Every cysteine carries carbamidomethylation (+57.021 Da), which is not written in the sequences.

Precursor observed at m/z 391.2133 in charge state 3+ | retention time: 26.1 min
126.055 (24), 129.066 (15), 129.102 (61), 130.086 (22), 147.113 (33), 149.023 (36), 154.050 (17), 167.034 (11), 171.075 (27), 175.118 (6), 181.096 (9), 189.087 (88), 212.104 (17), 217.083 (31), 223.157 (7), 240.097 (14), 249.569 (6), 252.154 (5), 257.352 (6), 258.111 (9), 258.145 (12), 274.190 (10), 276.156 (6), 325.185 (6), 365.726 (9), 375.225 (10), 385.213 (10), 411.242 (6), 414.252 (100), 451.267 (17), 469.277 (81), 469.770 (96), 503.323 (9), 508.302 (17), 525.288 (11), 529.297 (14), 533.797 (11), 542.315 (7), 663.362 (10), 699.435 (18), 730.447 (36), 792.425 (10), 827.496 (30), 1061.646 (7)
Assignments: 147.11 y1 +K, 276.16 y2 +E, 375.23 y3 +V, 503.32 y4 +K, 730.45 y7 +GGL, 365.73 y7²⁺, 827.50 y8 +P, 414.25 y8²⁺, 217.08 b2 +SE, 129.10 y1-H2O, 130.09 y1-NH3, 258.15 y2-H2O, 469.28 y9-H2O²⁺, 469.77 y9-NH3²⁺, 533.80 y10-H2O²⁺, 189.09 a2, 385.21 precursor-H2O³⁺, 212.10 int(PGG), 240.10 int(EQ-H2O), 258.11 int(EQ), 325.19 int(PGGL)
Top hit: SEQPGGLKVEK, 99%
Modifications: none | Mass error: -5.4 ppm | Source protein: Cathepsin D (Ctsd, G3I4W7) | Position in protein: 162-172 | Observed mass: 1170.618 Da | Stretches of unproven order: S1-E2, G5-L7

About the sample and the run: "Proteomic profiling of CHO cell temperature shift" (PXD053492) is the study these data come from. The sample was taken from Cricetulus griseus. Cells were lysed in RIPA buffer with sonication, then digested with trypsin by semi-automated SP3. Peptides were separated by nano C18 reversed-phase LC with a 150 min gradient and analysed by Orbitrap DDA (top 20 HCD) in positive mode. Sample conditions: strain: CHO-K1 (monoclonal antibody producing); material: cells; medium: SFM-II; treatment: 37 °C (no shift). Peptides were produced with trypsin as the protease. The mass spectrometer used was Orbitrap Eclipse, with HCD as the fragmentation method.